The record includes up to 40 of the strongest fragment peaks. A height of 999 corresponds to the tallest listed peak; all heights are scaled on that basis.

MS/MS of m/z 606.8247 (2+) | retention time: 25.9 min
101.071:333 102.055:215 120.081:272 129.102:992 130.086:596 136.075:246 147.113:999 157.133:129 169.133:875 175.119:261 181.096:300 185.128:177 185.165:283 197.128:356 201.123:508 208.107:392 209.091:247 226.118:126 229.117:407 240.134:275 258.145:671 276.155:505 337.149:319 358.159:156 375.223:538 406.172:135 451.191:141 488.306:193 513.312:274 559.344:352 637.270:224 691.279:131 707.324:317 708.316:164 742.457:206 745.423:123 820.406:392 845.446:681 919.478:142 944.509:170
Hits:
1) QPQNWAIVEK (confidence 99%)
Molecular formula: C55H85N15O16
Calculated mass: 1211.6299 Da
Mass error: +4.1 ppm
Intensity explained: 65%
Cleavages seen: 7 of 9
Measured neutral mass: 1211.635 Da
Marked peaks:
101.071 333 a1
102.055 215 imm(E)
120.081 272 n/a
129.102 992 y1-H2O
130.086 596 y1-NH3
136.075 246 n/a
147.113 999 y1
157.133 129 internal AI-CO
169.133 875 n/a
175.119 261 n/a
181.096 300 n/a
185.128 177 internal AI
185.165 283 n/a
197.128 356 n/a
201.123 508 internal VE-CO
208.107 392 b2-H2O
209.091 247 b2-NH3
226.118 126 b2
229.117 407 internal VE
240.134 275 n/a
258.145 671 y2-H2O
276.155 505 y2
337.149 319 b3-NH3
358.159 156 n/a
375.223 538 y3
406.172 135 n/a
451.191 141 b4-NH3
488.306 193 y4
513.312 274 n/a
559.344 352 y5
637.270 224 b5-NH3
691.279 131 n/a
707.324 317 b6-H2O
708.316 164 n/a
742.457 206 n/a
745.423 123 y6
820.406 392 b7-H2O
845.446 681 n/a
919.478 142 b8-H2O
944.509 170 n/a

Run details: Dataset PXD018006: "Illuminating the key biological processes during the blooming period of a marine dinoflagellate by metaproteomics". Organism: Prorocentrum donghaiense. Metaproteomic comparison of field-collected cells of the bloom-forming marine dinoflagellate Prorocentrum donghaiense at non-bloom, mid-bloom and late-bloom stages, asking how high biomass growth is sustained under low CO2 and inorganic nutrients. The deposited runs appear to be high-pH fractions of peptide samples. The sample: material: cells (field phytoplankton); setting: coastal sea, dinoflagellate bloom area; extract: tryptic peptides, high-pH reversed-phase fraction. Proteins were digested with trypsin. For these measurements the instrument was Q Exactive HF and fragmentation was done by HCD.